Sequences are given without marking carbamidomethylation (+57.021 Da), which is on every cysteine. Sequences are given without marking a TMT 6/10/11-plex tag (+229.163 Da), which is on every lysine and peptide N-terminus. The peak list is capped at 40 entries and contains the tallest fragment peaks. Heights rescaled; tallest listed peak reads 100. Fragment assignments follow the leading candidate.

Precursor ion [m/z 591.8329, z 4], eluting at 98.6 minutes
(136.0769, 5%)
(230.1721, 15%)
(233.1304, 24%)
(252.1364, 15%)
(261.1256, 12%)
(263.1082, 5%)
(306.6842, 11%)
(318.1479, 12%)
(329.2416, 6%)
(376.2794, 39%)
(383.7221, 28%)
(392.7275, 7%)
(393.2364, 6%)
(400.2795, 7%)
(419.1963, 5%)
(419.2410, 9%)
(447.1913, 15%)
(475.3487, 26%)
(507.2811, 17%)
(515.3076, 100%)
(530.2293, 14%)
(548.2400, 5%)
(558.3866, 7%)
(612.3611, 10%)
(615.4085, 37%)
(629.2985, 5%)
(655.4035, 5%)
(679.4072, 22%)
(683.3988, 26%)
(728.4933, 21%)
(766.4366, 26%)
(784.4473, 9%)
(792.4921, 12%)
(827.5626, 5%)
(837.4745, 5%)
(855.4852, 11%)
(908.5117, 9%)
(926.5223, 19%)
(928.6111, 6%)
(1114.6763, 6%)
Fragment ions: {"515.3076": "b3", "376.2794": "y1", "615.4085": "y4-64", "475.3487": "y2", "766.4366": "b6-18", "683.3988": "b5", "233.1304": "int PY-28", "679.4072": "y4", "728.4933": "y5-64", "926.5223": "b8", "230.1721": "cleaved tag", "447.1913": "int PYGE", "261.1256": "int PY", "792.4921": "y5", "318.1479": "int PYG", "855.4852": "b7", "612.3611": "b4", "908.5117": "b8-18", "784.4473": "b6", "558.3866": "y3-64", "400.2795": "b2", "329.2416": "b1", "928.6111": "y7-64", "1114.6763": "y9-64", "827.5626": "y6-64", "136.0769": "imm Y", "548.2400": "int PYGET", "837.4745": "b7-18", "655.4035": "a5"}
Plausible peptides: {"VADPATAAPYGETVLGM[Oxidation]VK": 0.99}
Modifications: oxidation on M17
Molecular formula: C100[13C]8H176N22[15N]2O32S
Theoretical neutral mass: 2363.2812 Da
Matched intensity: 80%
Backbone bonds with an ion: 12 of 18
Protein match: Extracellular solute-binding protein family 5 (Dhaf_3016, B8FZX8)
Residues: 126-144
Organism: Desulfitobacterium hafniense
Observed mass: 2363.302 Da
Order taken from the database: P9-V14, G16-M17

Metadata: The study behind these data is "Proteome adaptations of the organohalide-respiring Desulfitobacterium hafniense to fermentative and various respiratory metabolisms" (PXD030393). Species sampled: Desulfitobacterium hafniense DCB-2. Sample details: strain: DCB-2; material: cells; extract: OFF-Gel peptide fraction; fraction: 02. Digestion: trypsin. Data were collected with HCD fragmentation on Orbitrap Fusion Lumos.